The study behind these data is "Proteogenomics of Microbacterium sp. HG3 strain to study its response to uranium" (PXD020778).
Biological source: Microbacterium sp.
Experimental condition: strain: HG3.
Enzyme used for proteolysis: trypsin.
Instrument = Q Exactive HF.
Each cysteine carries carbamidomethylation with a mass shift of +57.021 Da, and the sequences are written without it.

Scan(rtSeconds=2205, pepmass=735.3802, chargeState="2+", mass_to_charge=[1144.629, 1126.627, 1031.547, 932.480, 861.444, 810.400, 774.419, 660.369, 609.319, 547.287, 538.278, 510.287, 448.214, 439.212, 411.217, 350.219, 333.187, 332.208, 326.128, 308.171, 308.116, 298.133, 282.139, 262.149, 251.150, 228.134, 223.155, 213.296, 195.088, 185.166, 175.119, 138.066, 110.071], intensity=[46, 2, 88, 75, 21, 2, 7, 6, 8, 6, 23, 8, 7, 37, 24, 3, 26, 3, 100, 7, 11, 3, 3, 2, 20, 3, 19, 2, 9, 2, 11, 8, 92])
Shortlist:
#1 MGHLVASNIVDASR 99%
Calculated mass: 1468.7456 Da
Precursor neutral mass: 1468.746 Da
Peak assignments:
326.128,b3
110.071,imm H
1031.547,y10
932.480,y9
1144.629,y11
439.212,b4
333.187,y3
411.217,a4
538.278,b5
861.444,y8
251.150,int HL
223.155,int HL-CO
175.119,y1
308.116,b3-H2O
195.088,int GH
510.287,a5
609.319,b6
308.171,int GHL
448.214,y4
774.419,y7
547.287,y5
660.369,y6
298.133,a3
228.134,int NI
350.219,int HLV
1126.627,y11-H2O
810.400,b8
262.149,y2